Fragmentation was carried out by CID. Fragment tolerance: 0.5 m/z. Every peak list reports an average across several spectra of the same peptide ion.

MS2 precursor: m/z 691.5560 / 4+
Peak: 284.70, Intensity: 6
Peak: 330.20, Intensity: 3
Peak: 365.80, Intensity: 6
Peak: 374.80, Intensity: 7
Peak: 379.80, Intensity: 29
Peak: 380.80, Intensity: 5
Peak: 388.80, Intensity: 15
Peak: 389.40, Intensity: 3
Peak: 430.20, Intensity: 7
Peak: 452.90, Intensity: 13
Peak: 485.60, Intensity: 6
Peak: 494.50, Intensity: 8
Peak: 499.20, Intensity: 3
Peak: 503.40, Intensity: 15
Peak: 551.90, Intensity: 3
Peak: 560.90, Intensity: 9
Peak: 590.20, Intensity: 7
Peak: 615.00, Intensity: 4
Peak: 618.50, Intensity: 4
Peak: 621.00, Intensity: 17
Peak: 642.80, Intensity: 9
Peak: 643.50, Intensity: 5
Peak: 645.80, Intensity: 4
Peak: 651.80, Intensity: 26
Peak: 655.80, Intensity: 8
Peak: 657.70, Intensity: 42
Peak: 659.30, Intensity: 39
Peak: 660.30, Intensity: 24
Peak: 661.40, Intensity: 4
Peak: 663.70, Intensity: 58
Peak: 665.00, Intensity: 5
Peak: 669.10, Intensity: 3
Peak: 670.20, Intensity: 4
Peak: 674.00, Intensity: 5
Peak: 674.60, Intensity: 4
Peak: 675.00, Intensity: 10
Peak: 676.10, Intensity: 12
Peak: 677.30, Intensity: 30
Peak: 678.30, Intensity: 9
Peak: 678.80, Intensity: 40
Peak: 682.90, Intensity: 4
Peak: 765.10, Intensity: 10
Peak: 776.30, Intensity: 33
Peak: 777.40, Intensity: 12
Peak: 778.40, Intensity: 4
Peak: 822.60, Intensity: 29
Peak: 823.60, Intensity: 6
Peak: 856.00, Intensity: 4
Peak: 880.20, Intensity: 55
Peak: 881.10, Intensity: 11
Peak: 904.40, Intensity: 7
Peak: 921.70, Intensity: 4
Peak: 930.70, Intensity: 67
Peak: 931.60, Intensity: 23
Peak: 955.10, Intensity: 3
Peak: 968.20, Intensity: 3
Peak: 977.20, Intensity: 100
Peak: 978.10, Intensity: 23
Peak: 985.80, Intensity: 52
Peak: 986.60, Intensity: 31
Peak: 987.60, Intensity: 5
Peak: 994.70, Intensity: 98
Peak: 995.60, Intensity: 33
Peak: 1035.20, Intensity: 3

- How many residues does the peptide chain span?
  Peptide length = 23 residues.

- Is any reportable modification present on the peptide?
  The answer is yes: carbamidomethylation on C5.

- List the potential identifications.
  RSADC[Carbamidomethyl]SVQTDDEDNAEWEQPVRR (secure, 99%)

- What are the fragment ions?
  388.80 (b7(2+)); 452.90 (b8(2+)); 503.40 (b9(2+)); 560.90 (b10(2+)); 590.20 (b5); 618.50 (b11(2+)); 621.00 (y15(3+)); 642.80 (y10(2+)); 659.30 (b6-18); 663.70 (y16(3+)); 677.30 (b6); 678.30 (b6+i); 682.90 (b12(2+)); 765.10 (y12(2+)); 776.30 (b7); 777.40 (b7+i); 822.60 (y13(2+)); 880.20 (y14(2+)); 904.40 (b8); 930.70 (y15(2+)); 994.70 (y16(2+))

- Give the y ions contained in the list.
  y10, y12, y13, y14, y15 and y16.

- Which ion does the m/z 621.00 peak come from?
  It is y15(3+) at m/z 621.00: the last 15 residues (TDDEDNAEWEQPVRR), charge 3+.

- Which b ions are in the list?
  b5, b6, b7, b8, b9, b10, b11 and b12.